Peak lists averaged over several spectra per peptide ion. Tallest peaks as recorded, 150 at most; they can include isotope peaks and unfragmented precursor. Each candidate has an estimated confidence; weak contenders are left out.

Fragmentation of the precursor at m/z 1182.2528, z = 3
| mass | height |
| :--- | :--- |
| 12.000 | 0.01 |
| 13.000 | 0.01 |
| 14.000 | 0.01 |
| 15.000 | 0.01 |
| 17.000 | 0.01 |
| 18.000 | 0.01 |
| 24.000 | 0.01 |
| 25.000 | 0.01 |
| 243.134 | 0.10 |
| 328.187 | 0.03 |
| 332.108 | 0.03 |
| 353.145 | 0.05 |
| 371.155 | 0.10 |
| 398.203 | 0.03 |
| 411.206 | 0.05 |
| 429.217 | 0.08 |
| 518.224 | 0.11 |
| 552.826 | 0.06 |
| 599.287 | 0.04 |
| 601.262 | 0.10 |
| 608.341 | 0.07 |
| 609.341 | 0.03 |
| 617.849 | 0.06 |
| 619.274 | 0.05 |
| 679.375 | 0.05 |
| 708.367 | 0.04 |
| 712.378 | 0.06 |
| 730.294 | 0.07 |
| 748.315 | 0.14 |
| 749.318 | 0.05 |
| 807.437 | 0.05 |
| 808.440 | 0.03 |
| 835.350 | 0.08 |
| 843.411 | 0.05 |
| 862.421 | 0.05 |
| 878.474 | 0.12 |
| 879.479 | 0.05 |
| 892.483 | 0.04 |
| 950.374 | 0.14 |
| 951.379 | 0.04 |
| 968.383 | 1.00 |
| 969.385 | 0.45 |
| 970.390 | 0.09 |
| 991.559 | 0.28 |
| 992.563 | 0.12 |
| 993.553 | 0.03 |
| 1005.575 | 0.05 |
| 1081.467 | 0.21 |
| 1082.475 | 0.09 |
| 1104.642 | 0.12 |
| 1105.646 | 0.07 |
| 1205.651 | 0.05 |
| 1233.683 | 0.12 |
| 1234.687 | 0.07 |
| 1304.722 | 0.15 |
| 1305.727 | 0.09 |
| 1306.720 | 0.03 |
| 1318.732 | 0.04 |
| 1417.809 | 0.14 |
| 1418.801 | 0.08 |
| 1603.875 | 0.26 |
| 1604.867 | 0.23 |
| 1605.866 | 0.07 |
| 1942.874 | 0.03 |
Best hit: VPSNPIAQALLEALGEPMLSTSLMLPGSEFTESD
Conf.: highly likely
Backbone bonds with an ion: 13 of 33
Protein: Uncharacterized protein YciO (yciO, P0AFR4)
Protein positions: 123-156
Species: Escherichia coli
Residues whose order the peaks leave open: V1-N4, P5-I6, G15-E16, P17-M24, P26-D34
Identified fragments:
  968.383 y9
  969.385 y9 isotope
  991.559 b10
  1603.875 b16
  1604.867 b16 isotope
  1081.467 y10
  1304.722 b13
  950.374 y9-H2O
  1417.809 b14
  1233.683 b12
  878.474 b9
  1104.642 b11
  992.563 b10 isotope
  518.224 int PGSEF
  371.155 int PGSE
  243.134 int LE
  1305.727 b13 isotope
  970.390 y9 2nd isotope
  1082.475 y10 isotope
  429.217 int PMLS
  1418.801 b14 isotope
  1105.646 b11 isotope
  1605.866 b16 2nd isotope
  608.341 b6
  1234.687 b12 isotope
  879.479 b9 isotope
  807.437 b8
  619.274 int PGSEFT
  679.375 b7
  951.379 y9-H2O isotope
  332.108 y3-H2O
  398.203 b4
  1306.720 b13 2nd isotope
  808.440 b8 isotope
  609.341 b6 isotope
  993.553 b10 2nd isotope

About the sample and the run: The biological source of the sample is Escherichia coli. Fragmentation was carried out by HCD.